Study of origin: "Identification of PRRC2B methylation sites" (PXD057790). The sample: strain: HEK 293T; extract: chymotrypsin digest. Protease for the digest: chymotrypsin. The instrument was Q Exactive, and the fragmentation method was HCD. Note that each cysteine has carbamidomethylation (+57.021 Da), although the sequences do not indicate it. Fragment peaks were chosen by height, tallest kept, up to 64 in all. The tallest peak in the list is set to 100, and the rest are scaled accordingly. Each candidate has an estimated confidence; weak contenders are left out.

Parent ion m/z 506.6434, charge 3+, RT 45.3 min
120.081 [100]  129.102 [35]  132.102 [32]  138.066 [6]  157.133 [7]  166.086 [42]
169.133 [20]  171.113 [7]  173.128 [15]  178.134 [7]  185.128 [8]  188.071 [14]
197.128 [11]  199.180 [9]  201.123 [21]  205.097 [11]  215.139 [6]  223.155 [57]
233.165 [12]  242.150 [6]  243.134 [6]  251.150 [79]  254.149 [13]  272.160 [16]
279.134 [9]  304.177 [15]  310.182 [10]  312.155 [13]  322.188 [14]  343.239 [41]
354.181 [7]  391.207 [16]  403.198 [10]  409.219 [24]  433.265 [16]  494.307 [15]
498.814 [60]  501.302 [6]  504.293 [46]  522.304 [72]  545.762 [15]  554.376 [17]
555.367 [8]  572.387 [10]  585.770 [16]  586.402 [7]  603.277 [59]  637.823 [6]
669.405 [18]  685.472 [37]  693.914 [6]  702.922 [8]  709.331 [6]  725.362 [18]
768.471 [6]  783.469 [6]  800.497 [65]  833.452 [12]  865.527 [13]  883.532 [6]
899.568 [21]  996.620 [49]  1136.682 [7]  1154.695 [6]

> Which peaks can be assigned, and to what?
y1 at 132.102, y5 at 586.402, y6 at 685.472, y6++ at 343.239, y7 at 800.497, y8 at 899.568, y9 at 996.620, y9++ at 498.814, b2 at 251.150, b3 at 322.188, b4 at 409.219, b5 at 522.304, b6++ at 310.182, b8 at 833.452, b13++ at 693.914, y7-NH3 at 783.469, b3-H2O at 304.177, b4-H2O at 391.207, b5-H2O at 504.293, a2 at 223.155, a5 at 494.307, LA-CO internal at 157.133, PV-CO internal at 169.133, IG internal at 171.113, SL-CO internal at 173.128, LA internal at 185.128, PV internal at 197.128, SL internal at 201.123, LAS-H2O internal at 254.149, LAS internal at 272.160, PVD internal at 312.155

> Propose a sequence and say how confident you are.
HLASLPVDVRIGKL (confidence 0.99)

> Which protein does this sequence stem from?
Putative ATP-dependent RNA helicase DHX57 (DHX57, Q6P158), residues 1058 to 1071.